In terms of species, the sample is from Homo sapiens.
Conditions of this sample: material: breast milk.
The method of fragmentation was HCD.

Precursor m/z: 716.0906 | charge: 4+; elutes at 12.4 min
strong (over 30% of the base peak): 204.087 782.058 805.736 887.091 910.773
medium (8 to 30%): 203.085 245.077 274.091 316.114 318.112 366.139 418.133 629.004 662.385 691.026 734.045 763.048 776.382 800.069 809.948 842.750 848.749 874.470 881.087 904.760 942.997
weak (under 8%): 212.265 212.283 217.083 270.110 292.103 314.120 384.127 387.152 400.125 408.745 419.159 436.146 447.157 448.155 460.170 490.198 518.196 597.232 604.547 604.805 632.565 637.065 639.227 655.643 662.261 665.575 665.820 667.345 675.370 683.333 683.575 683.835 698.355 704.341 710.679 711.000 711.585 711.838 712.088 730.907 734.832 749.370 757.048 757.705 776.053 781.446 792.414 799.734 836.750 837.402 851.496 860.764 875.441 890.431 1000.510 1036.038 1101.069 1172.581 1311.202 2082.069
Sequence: MADEAGSEADHEGTHSTKRGHAKSRPV 99%
Calculated monoisotopic mass: 2860.3271 Da
Precursor error: +2.2 ppm
Intensity explained: 72%
Bonds covered: 16 of 26
Protein: Fibrinogen alpha chain (FGA, P02671)
Protein positions: 603-629
Organism: Homo sapiens
Assigned peaks: 203.09 [b2+], 217.08 [internal SE], 245.08 [internal DE], 316.11 [internal ADE], 318.11 [b3+], 387.15 [internal ADEA], 419.16 [a4+], 447.16 [b4+], 490.20 [a5+], 518.20 [b5+], 629.00 [y17+++], 662.39 [y12++], 665.58 [y25++++], 665.82 [y25++++ isotope], 667.35 [y18+++], 683.33 [y26++++], 691.03 [y19+++], 711.59 [p-H2O++++], 711.84 [p-NH3++++], 712.09 [p-NH3++++ isotope], 730.91 [y13++], 734.05 [y20+++], 763.05 [y21+++], 781.45 [y14++], 782.06 [y22+++], 805.74 [y23+++], 809.95 [y15++], 848.75 [y24+++], 851.50 [y8+], 874.47 [y16++], 887.09 [y25+++], 910.77 [y26+++], 943.00 [y17++], 1000.51 [y18++], 1036.04 [y19++], 1172.58 [y22++]